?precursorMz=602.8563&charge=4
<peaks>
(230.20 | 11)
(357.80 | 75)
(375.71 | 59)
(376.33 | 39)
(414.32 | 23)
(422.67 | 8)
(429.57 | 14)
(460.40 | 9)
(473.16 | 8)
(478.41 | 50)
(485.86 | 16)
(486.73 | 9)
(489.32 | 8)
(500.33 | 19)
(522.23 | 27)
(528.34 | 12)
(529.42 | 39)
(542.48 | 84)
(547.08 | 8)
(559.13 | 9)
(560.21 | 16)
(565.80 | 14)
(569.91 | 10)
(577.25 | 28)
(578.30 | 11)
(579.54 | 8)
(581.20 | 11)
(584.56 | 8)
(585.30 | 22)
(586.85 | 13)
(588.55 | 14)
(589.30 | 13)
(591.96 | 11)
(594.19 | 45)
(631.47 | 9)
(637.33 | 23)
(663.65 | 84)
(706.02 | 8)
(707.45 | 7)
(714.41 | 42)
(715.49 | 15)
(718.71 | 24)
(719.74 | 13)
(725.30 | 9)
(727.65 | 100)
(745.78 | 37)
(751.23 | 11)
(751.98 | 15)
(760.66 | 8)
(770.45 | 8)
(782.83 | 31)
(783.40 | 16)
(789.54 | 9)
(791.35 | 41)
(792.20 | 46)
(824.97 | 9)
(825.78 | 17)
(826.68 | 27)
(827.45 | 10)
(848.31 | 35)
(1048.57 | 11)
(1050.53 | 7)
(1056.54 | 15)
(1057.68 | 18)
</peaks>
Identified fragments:
y4	500.33
y5++ +K[+229.1629]	429.57
y10++	727.65
y11++ +Q	791.35
y11+++	528.34
y12++ +L	848.31
b3 +[+229.1629]-AFE	577.25
b4 +H	714.41
b4++	357.80
b5++ +L	414.32
b6++ +Q	478.41
b12+++	637.33
b15+++ +PVE	745.78
b7++ or y7++	542.48
y9++ or b9++	663.65
b3 M+1	578.30
b4 M+1	715.49
Possible sequences:
1. [+229.1629]-AFEHLQQLELIK[+229.1629]PVER, 99%
Modifications: a TMT 6/10/11-plex tag on the N-terminus and a TMT 6/10/11-plex tag on K12; Elemental formula: C105[13C]8H184N26[15N]2O29; Precursor mass error: -1.3 ppm; Matched intensity: 48%; Protein match: Origin recognition complex subunit 4 (Orc4, O88708); Order not shown by the fragments: A1-E3, Q7-I11, P13-E15

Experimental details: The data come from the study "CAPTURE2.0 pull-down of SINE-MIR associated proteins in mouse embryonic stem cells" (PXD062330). Derived from Mus musculus. Experimental condition: strain: embryonic stem cells; material: cells; extract: CAPTURE2.0 biotin pull-down (biotinylated dCas9 with MIR-targeting sgRNAs). The sample was digested using trypsin. Data were collected with CID fragmentation on Orbitrap Eclipse. Fragment masses are of low resolution, good to about 0.5 m/z.